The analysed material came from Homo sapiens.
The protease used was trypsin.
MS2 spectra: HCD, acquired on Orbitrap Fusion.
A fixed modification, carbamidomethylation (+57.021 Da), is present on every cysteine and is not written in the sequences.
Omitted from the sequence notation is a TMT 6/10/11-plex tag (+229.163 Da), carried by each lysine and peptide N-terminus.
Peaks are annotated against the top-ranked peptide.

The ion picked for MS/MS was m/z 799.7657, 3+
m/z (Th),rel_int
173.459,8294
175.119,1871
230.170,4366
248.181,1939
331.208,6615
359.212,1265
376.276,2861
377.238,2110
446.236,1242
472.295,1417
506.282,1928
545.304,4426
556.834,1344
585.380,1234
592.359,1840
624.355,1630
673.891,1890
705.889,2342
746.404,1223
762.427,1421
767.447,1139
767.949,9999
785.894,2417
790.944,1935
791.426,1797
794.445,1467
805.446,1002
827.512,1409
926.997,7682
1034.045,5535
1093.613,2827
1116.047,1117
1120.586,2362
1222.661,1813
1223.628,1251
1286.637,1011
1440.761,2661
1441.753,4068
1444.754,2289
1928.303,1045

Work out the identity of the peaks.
[(175.119, "y1"), (230.170, "tag ion"), (331.208, "y3"), (359.212, "b1"), (446.236, "y4"), (472.295, "b2"), (545.304, "y5"), (556.834, "b7++"), (585.380, "b3"), (785.894, "y14++"), (827.512, "b5"), (926.997, "b14++"), (1034.045, "b16++"), (1441.753, "y13")]

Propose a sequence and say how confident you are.
  EIIIEERPGQELTDVN(+0.98)GVR - very high

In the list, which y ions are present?
y1, y3, y4, y5, y13 and y14.

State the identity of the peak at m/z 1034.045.
m/z 1034.045: b16++, the first 16 residues (EIIIEERPGQELTDVN), charge 2+.

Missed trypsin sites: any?
Zero missed sites.

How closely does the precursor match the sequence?
The computed m/z is 799.7656; the error is therefore +0.1 ppm.